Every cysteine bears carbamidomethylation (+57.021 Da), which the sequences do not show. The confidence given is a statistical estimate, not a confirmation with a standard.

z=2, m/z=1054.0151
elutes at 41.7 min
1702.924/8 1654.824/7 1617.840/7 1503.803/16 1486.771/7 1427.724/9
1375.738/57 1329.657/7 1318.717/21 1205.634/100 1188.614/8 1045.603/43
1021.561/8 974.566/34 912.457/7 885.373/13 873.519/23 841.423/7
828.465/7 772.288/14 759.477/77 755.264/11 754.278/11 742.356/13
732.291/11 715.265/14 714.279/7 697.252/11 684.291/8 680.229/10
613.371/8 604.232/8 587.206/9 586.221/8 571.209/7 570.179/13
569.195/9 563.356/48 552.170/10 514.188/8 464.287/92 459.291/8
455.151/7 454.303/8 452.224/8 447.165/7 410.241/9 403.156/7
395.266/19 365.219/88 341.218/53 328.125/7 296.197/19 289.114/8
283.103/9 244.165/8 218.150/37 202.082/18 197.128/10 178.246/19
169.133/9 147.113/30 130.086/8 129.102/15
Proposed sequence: SNSGSGNQGICATNPVVVFAK - 99%
Calculated monoisotopic mass: 2106.0164 Da
Share of listed intensity explained: 75%
Bond coverage: 16 of 20
Specificity: one end was not made by the enzyme
Order not shown by the fragments: S1-N2, G4-G6, P15-V16
Peak identities: [(129.102, "y1-H2O"), (130.086, "y1-NH3"), (147.113, "y1"), (169.133, "PV-CO internal"), (197.128, "PV internal"), (202.082, "b2"), (218.150, "y2"), (289.114, "b3"), (296.197, "PVV internal"), (328.125, "b4-H2O"), (365.219, "y3"), (395.266, "PVVV internal"), (410.241, "NPVV internal"), (447.165, "CATN internal"), (464.287, "y4"), (563.356, "y5"), (586.221, "b7-H2O"), (587.206, "b7-NH3"), (604.232, "b7"), (613.371, "PVVVFA internal"), (714.279, "b8-H2O"), (715.265, "b8-NH3"), (732.291, "b8"), (759.477, "y7"), (772.288, "b9-NH3"), (873.519, "y8"), (885.373, "b10-NH3"), (974.566, "y9"), (1045.603, "y10"), (1188.614, "y11-NH3"), (1205.634, "y11"), (1318.717, "y12"), (1375.738, "y13"), (1486.771, "y14-NH3"), (1503.803, "y14"), (1617.840, "y15")]

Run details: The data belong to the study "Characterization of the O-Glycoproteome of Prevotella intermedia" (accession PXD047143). Species of origin: Prevotella intermedia ATCC 25611 = DSM 20706. Sample conditions: strain: ATCC 25611. The digest was prepared with trypsin. The instrument used was Orbitrap Fusion Lumos.